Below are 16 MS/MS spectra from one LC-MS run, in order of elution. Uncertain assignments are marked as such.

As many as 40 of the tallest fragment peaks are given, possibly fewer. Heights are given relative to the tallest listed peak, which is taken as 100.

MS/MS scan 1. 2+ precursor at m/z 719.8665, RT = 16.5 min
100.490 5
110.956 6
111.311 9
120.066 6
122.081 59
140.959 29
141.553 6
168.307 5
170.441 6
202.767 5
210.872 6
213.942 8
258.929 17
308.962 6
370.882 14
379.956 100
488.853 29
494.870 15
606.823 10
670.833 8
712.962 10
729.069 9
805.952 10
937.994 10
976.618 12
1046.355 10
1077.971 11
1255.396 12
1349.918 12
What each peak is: none made
Putative peptide: unknown

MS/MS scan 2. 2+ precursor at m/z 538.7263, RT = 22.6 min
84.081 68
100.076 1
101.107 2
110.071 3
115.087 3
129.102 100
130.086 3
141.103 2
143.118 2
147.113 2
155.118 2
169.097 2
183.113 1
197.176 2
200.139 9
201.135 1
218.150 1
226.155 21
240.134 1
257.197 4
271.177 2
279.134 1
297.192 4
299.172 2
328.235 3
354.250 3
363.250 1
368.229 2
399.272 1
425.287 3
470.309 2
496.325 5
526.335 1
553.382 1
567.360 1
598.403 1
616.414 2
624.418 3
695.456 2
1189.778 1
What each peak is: none made
Putative peptide: no confident match

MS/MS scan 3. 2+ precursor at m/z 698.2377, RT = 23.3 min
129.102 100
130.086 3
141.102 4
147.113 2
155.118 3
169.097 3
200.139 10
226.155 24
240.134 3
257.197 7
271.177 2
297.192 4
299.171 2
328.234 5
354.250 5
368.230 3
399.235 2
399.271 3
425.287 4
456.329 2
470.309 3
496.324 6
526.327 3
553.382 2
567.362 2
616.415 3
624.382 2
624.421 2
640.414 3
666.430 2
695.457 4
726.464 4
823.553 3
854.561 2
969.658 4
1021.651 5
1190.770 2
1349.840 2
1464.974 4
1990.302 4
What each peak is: none made
Putative peptide: no peptide assigned

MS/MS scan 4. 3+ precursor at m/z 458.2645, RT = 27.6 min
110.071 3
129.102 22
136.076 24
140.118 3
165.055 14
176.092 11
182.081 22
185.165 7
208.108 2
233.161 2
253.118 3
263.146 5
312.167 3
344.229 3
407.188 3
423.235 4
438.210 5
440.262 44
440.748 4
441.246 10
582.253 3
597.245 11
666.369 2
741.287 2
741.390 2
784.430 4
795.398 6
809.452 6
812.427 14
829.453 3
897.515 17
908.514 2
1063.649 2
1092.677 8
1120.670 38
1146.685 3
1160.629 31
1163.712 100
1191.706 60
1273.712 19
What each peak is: none made
Putative peptide: none found

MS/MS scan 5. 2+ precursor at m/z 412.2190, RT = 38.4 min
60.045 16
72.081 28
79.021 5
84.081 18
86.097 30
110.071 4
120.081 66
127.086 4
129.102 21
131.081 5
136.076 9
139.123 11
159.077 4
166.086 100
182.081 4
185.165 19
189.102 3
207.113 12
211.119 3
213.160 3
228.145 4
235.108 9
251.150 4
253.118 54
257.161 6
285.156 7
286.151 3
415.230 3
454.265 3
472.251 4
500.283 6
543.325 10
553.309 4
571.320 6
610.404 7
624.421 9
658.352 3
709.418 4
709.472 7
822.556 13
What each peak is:
m/z 182.081: y1
m/z 253.118: y2
m/z 159.077: b2
m/z 500.283: b5
m/z 571.320: b6
m/z 235.108: y2-H2O
m/z 553.309: b6-H2O
m/z 60.045: a1
m/z 131.081: a2
m/z 543.325: a6
m/z 285.156: int. NVA
m/z 72.081: immonium V
m/z 84.081: immonium K-NH3
m/z 136.076: immonium Y
Putative peptide: SAKNVAAY, 70% or ERVSVSF, 10% or something unlisted, 20%
Different peptides fit this precursor.

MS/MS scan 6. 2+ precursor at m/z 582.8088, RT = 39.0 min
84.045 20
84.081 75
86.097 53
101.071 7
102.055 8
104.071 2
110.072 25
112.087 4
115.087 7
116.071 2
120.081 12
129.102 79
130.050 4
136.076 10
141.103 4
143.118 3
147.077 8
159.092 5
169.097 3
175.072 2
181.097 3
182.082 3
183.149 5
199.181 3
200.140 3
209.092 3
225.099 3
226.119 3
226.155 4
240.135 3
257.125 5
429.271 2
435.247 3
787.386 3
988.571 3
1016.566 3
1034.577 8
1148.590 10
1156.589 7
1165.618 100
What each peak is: none made
Putative peptide: none found

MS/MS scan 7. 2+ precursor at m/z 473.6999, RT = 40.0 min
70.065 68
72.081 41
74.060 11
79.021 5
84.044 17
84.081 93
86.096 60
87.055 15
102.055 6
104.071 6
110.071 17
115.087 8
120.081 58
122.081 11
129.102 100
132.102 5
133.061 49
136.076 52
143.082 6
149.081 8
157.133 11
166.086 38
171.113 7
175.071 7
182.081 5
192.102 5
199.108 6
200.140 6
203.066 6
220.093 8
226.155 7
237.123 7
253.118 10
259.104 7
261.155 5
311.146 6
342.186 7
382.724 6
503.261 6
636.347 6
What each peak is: none made
Putative peptide: not identified

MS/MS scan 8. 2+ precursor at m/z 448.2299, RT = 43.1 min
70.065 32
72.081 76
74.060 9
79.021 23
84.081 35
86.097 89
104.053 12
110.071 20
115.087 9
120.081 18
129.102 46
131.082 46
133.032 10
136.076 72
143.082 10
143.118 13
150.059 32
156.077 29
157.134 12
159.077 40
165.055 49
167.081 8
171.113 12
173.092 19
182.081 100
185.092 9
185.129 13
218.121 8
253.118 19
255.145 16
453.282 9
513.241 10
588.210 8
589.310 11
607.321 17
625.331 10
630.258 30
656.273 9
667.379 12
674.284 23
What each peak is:
m/z 182.081: y1
m/z 253.118: y2
m/z 185.129: b2
m/z 625.331: b7-H2O
m/z 157.134: a2
m/z 74.060: immonium T
m/z 86.097: immonium L/I
m/z 136.076: immonium Y
Putative peptide: LAGQATTAY, 75% or something unlisted, 25%

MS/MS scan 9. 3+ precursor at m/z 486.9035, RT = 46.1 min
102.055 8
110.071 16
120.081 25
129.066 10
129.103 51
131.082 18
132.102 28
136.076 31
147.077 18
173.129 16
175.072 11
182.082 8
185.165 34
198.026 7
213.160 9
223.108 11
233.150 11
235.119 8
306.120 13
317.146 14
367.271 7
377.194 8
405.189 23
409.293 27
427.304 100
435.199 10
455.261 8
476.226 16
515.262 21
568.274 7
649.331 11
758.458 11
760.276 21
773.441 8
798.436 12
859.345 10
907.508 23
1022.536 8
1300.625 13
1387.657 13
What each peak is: none made
Putative peptide: none found

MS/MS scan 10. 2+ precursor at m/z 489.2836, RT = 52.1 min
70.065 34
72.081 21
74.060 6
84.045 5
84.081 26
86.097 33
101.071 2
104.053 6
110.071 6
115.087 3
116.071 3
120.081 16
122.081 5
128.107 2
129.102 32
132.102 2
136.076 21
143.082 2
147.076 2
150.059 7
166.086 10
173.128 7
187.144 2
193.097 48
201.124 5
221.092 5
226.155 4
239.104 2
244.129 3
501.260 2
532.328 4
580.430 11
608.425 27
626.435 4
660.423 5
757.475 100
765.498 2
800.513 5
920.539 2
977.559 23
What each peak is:
m/z 150.059: y1
m/z 532.328: y4
m/z 660.423: y5
m/z 757.475: y6
m/z 920.539: y7
m/z 221.092: b2
m/z 193.097: a2
m/z 977.559: prec
m/z 226.155: int. PK
m/z 608.425: int. PKRLI
m/z 70.065: immonium P
m/z 84.081: immonium K-NH3
m/z 86.097: immonium L/I
m/z 104.053: immonium M
m/z 136.076: immonium Y
Putative peptide: GYPKRLIM, 95%
Modifications: none
Formula: C45H76N12O10S
Precursor error: -0.2 ppm

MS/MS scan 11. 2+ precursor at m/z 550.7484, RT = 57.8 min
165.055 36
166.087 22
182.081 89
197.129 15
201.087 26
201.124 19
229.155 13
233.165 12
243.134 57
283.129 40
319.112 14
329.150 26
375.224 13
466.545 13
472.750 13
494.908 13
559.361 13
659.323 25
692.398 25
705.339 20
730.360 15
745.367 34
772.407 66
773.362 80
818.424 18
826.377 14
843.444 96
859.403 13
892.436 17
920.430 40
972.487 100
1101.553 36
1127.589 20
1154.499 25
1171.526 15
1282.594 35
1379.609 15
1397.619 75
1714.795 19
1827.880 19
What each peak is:
m/z 182.081: y1
m/z 283.129: y2
Putative peptide: FANIDQETY, 50% or something unlisted, 50%

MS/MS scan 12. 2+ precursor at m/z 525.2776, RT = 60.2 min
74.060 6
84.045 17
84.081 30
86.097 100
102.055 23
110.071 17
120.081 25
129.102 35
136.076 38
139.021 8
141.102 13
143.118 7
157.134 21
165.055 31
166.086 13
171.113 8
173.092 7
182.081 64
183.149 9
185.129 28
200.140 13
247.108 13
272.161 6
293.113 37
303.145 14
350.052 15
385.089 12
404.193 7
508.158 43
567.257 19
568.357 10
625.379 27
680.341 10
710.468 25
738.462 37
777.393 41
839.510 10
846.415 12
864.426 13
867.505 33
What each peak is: none made
Putative peptide: none found

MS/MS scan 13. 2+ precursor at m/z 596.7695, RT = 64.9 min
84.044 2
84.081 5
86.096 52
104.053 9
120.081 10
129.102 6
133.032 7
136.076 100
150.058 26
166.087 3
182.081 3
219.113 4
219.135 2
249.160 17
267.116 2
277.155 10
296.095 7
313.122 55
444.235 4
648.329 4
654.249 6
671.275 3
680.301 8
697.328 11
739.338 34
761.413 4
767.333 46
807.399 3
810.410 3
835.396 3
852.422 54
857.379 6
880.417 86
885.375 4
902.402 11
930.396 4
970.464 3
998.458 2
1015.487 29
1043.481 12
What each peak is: none made
Putative peptide: no peptide assigned

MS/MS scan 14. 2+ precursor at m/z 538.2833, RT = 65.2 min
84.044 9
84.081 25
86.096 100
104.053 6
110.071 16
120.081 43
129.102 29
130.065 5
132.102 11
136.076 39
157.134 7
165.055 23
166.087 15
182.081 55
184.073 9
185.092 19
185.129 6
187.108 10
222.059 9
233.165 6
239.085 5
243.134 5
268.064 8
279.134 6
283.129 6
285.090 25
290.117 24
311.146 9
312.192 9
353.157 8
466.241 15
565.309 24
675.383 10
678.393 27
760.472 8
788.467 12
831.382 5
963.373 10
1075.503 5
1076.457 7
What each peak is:
m/z 182.081: y1
m/z 285.090: y2
m/z 353.157: b3
m/z 466.241: b4
m/z 565.309: b5
m/z 678.393: b6
m/z 86.096: immonium L/I
m/z 110.071: immonium H
m/z 136.076: immonium Y
Putative peptide: NTHLVLICY, 98%
Modifications: none
Formula: C49H78N12O13S
Precursor error: -1.1 ppm

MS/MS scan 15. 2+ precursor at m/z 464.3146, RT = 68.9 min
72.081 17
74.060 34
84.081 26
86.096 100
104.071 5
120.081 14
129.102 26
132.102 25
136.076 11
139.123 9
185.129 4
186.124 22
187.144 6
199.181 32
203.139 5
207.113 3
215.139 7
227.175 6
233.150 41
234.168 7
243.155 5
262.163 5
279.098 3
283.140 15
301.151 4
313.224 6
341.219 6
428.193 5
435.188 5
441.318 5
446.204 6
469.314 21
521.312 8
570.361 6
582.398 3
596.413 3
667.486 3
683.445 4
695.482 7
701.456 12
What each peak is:
m/z 132.102: y1
m/z 233.150: y2
m/z 701.456: y7
m/z 227.175: b2
m/z 596.413: b6
m/z 695.482: b7
m/z 215.139: y2-H2O
m/z 683.445: y7-H2O
m/z 199.181: a2
m/z 667.486: a7
m/z 185.129: int. LA
m/z 313.224: int. KLA
m/z 341.219: int. LAGV
m/z 72.081: immonium V
m/z 74.060: immonium T
m/z 84.081: immonium K-NH3
m/z 86.096: immonium L/I
Putative peptide: LIKLAGVTL, 80% or something unlisted, 20%

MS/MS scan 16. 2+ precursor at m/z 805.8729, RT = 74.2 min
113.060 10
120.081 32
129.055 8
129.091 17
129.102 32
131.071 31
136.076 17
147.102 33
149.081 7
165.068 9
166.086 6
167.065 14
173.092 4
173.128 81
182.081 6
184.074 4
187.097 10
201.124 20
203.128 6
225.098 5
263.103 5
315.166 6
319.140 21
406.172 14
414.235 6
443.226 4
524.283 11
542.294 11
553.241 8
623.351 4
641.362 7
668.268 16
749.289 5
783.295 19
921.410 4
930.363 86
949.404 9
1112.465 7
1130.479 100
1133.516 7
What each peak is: none made
Putative peptide: no peptide assigned

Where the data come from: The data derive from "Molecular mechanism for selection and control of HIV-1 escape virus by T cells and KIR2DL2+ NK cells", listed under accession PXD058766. Species listed for the study: Homo sapiens and Human immunodeficiency virus 1. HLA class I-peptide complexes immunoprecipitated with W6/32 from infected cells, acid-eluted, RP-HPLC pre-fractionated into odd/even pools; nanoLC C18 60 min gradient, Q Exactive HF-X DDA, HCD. Sample details: strain: CD4.221-C*12:02; material: B lymphoblastoid cells; treatment: HIV-1 NL4-3 PolV472A infection; genotype: virus Pol V472A mutant; time: 3 days post infection; extract: HLA class I peptides (W6/32 immunoprecipitation); fraction: even fraction pool. Keep in mind that nobody digested this sample with a protease before measuring it.